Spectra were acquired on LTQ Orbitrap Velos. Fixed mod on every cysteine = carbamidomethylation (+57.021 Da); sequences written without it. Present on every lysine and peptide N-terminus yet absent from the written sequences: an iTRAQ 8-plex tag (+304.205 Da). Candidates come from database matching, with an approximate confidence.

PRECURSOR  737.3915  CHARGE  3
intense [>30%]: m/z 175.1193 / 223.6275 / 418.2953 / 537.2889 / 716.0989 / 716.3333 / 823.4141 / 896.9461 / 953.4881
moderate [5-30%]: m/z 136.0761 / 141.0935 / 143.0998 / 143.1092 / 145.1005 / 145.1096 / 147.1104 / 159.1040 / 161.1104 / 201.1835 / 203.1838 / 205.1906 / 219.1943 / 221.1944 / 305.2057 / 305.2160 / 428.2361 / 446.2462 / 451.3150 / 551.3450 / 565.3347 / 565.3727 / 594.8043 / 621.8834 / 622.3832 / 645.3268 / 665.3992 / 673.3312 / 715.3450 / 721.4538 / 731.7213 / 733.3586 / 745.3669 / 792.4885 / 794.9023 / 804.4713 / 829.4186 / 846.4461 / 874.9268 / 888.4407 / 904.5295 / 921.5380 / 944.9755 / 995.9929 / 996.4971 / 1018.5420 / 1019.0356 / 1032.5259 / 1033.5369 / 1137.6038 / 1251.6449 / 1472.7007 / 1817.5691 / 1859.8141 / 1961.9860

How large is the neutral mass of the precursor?
Using (m/z − 1.00728) × 3, the mass is 2209.153 Da.

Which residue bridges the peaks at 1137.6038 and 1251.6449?
It works out to 114.0411, which fits asparagine (N) (residue mass 114.0429).

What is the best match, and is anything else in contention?
IFGVAETDNLIATDRDR - secure

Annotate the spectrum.
y1 at 175.1193, y3 at 446.2462, y3^2 at 223.6275, y6 at 733.3586, y7 at 846.4461, y9^2 at 537.2889, y10^2 at 594.8043, y11^2 at 645.3268, y13^2 at 745.3669, y14^2 at 794.9023, y15^2 at 823.4141, y16^2 at 896.9461, b1 at 418.2953, b2 at 565.3727, b3 at 622.3832, b4 at 721.4538, b5 at 792.4885, b6 at 921.5380, b8 at 1137.6038, b9 at 1251.6449, b16^2 at 1018.5420, y3-H2O at 428.2361, y6-H2O at 715.3450, y6-NH3 at 716.3333, y7-NH3 at 829.4186, y13-NH3 at 1472.7007, y16-NH3^2 at 888.4407, p-NH3^3 at 731.7213, whole tag at 305.2160, b16^2 iso1 at 1019.0356

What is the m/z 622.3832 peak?
At m/z 622.3832 the ion is b3, which denotes the first 3 residues (IFG), charge 1+.